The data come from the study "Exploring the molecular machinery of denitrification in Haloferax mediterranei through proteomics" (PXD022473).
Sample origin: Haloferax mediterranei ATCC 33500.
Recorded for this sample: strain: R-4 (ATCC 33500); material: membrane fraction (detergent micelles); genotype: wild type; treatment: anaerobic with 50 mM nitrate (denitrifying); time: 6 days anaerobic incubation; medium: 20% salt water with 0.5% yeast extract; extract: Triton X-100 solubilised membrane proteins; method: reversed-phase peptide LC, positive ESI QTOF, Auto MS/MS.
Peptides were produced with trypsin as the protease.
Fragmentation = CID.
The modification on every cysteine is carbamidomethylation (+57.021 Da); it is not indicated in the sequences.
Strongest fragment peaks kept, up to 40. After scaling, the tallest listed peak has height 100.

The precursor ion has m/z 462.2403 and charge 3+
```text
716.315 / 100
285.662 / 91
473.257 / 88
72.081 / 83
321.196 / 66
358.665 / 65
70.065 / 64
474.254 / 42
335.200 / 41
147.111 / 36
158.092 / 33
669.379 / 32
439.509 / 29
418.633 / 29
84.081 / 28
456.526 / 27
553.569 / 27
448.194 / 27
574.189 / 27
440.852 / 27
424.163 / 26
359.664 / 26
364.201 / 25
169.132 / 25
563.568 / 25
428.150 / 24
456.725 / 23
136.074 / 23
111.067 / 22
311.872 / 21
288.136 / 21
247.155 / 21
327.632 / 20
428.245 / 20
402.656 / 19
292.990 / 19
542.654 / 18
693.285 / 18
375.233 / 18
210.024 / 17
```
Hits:
1. HVHVPVPDEEAR (moderate)
Precursor neutral mass: 1383.699 Da
Interpreted peaks: {"70.065": "immonium P", "72.081": "immonium V", "158.092": "y1-17", "285.662": "b5^2", "335.200": "b6^2", "358.665": "y6^2", "456.725": "y8^2", "473.257": "b4", "669.379": "b6", "716.315": "y6"}